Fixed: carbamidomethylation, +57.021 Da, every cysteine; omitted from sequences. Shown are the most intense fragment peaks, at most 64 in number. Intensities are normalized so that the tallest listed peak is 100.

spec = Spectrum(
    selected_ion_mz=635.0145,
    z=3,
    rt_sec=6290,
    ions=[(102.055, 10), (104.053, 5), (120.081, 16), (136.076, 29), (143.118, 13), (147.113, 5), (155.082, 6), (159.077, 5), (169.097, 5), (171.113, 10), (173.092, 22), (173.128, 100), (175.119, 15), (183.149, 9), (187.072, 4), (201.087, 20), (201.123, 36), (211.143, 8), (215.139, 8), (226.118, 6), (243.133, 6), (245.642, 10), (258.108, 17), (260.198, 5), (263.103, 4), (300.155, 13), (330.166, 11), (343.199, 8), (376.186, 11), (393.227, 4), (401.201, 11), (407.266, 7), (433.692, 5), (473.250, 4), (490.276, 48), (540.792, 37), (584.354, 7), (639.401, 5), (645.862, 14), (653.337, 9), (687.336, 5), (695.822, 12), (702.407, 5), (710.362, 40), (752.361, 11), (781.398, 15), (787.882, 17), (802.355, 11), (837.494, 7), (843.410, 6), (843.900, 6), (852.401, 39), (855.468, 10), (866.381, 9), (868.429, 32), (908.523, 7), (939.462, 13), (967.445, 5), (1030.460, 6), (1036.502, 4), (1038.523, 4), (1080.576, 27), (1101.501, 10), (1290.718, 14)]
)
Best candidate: AEGIEIPLPQTDLTIHR
Match confidence: high
Mods: none | Theoretical neutral mass: 1902.0211 Da | Precursor error: +0.3 ppm | Matched intensity: 24% | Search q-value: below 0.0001 | Neutral mass: 1902.022 Da | Residues the ladder does not order: A1-E2, I4-E5, P7-L8, P9-Q10, T11-H16
Marked peaks: 175.119 [y1]; 855.468 [y7]; 1080.576 [y9]; 540.792 [y9++]; 1290.718 [y11]; 645.862 [y11++]; 702.407 [y12++]; 201.087 [b2]; 258.108 [b3]; 173.092 [a2]; 300.155 [int. EGI]; 330.166 [int. TDL]; 102.055 [Imm-E]

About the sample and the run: FASP (pure cultures, matrix 1) or S-Trap (matrices 2, 3) lysis and tryptic digestion, C18 desalting; peptides mixed at defined ratios; 1 µg on 75 cm C18 nanoLC, 140 min gradient, Orbitrap Exploris 480 DDA top15. The peptides result from digestion with trypsin. Mass spectrometer: Orbitrap Exploris 480. Fragmentation method: HCD.